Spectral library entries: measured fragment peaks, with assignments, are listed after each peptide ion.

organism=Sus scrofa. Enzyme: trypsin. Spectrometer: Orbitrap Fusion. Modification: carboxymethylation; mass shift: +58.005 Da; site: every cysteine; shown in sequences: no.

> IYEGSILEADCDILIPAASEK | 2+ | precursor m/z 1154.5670
156.766 1
173.460 7
173.493 100
173.506 6
249.159 2 a2
326.390 1
350.132 2 int. YEG
363.188 2 y3
383.747 1
456.210 1 int. PAASE
481.721 1
481.810 1
522.259 1
532.249 3 b5-18
550.247 2 b5
602.316 35 y6
602.420 2
645.323 1 b6-18
715.401 4 y7
790.574 1
828.482 4 y8
944.419 1
1111.520 1
1332.632 2 y12
1333.659 2
1367.546 2 b12
1403.670 4 y13
1532.702 2 y14
1645.795 3 y15
Confidence in the match: 0.99

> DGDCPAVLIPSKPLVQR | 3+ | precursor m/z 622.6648
169.097 6 int. PA
173.055 10 b2
173.128 10
173.459 6
173.494 65
173.506 5
175.119 4 y1
191.118 4
198.087 4
199.180 4
201.123 7
216.096 3
249.054 3 int. DC-28
253.046 3
268.165 13 int. PAV
270.072 4 b3-18
277.048 3 int. DC
284.197 3 int. AVL
288.082 40 b3
313.187 8 int. PSK
353.255 6
381.250 27 int. PAVL
421.102 5 a4
429.178 3 int. CPAV
449.097 5 b4
462.785 32 y8^2
466.341 4
473.300 11
480.131 3
494.334 13 int. PAVLI
519.328 9 y9^2
542.260 3
575.870 7 y10^2
576.371 8 y10^2 13C
588.308 8
596.348 4
612.383 20 y5
625.403 8 y11^2
636.840 15
646.387 6
655.348 3
660.921 8 y12^2
688.367 7
701.906 3
709.449 47 y13^2
759.452 5
777.832 9
789.955 13 y14^2
801.448 3
830.467 5
831.477 7
834.374 13
847.467 4 y15^2
848.386 4
872.537 4
915.491 7
924.562 100 y8
944.573 3
946.478 3
1028.565 4
1037.645 10 y9
1045.568 3
1078.556 3
1150.727 10 y10
Confidence in the match: 0.99

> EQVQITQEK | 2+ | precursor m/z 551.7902
129.066 24
129.102 13 y1-18
130.086 4 y1-17
147.076 5
147.112 8 y1
171.076 3
173.459 3
173.472 32
173.507 3
195.076 4
211.108 4
212.103 14
212.139 6
223.071 8
228.134 30 int. QV
230.113 5 a2
240.098 78 b2-18
241.081 9 b2-17
258.108 38 b2
258.144 10 y2-18
276.155 14 y2
294.145 7
311.171 21
322.140 4
325.187 3
339.166 43 b3-18
340.125 16
356.193 11 int. QVQ
357.178 6 b3
359.156 6 int. TQE
364.701 13 y6-18^2
386.204 8 y3-18
387.189 11 y3-17
404.214 14 y3
414.727 4 y7-17^2
423.240 10 y7^2
425.215 5
450.198 6
453.209 38
467.224 21 b4-18
472.242 3 int. ITQE
478.263 7 y8-18^2
487.241 12
504.587 27
505.261 100 y4
518.259 3
524.282 4
534.272 7
571.299 3
580.306 6 b5-18
600.322 6
606.821 6
618.345 77 y5
671.342 4
681.357 3 b6-18
699.853 9
728.392 14 y6-18
729.378 49 y6-17
746.403 77 y6
756.378 5
810.431 6
828.441 4 y7-17
845.471 68 y7
956.496 4 y8-17
Confidence in the match: 0.99

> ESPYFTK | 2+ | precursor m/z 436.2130
102.055 6 a1
120.081 5 imm. F
126.055 20
129.102 16 y1-18
130.086 10 y1-17
136.076 4 imm. Y
143.118 7
144.066 3
147.113 21 y1
154.050 5
158.092 6
171.076 43
172.108 3
173.471 11
175.119 14
177.102 5
189.087 18 a2
199.071 20 b2-18
201.657 3
205.097 3
215.114 15
217.082 6 b2
221.128 4 int. FT-28
230.150 7 y2-18
232.141 2
233.128 32 int. PY-28
248.161 38 y2
249.123 4 int. FT
250.119 3
261.124 23 int. PY
262.123 4
278.114 11
296.124 15 b3-18
311.139 3 int. YF
319.171 4 y5-18^2
328.177 100 y5^2
350.193 5
350.695 10
362.180 3
371.692 3 y6^2
377.219 5 y3-18
395.229 54 y3
401.193 14
402.176 2
402.308 2
408.192 14 int. PYF
412.188 3 int. YFT
418.217 2
419.204 16
431.193 8
458.273 2
459.188 3 b4-18
459.275 2
491.231 4
509.239 7 int. PYFT
527.251 3
528.272 2
540.281 2 y4-18
558.292 44 y4
587.336 2
637.333 3 y5-18
655.344 46 y5
700.382 3
742.378 2 y6
Confidence in the match: 0.99

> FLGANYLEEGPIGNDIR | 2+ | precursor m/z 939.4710
153.944 1
173.460 8
173.472 100
173.506 8
175.118 4 y1
195.567 2
213.087 2
233.163 5 a2
284.123 5
288.203 5 y2
312.119 11
318.181 3 b3
369.141 20
440.216 9
458.236 3
468.210 11
474.237 3
480.830 2
480.925 2
481.009 3
481.076 3
486.234 3 b5-17
551.245 4
569.260 3
574.291 5 y5
604.392 2
642.284 3
666.326 3 b6
680.288 2
784.432 6 y7
816.501 2
841.446 10 y8
863.452 5
877.459 4
885.959 3
886.465 7
970.499 6 y9
971.489 5
986.598 7
1073.626 9
1099.537 12 y10
1202.675 6
1203.677 9
1204.665 3
1205.631 3
1212.623 11 y11
1287.694 3
1303.721 12
1304.725 23
1375.670 4 y12
1376.683 5 y12 13C
1377.656 3
1459.781 5
1460.808 9
1489.740 4 y13
1490.723 4
1618.780 4
1619.804 3
Confidence in the match: 0.99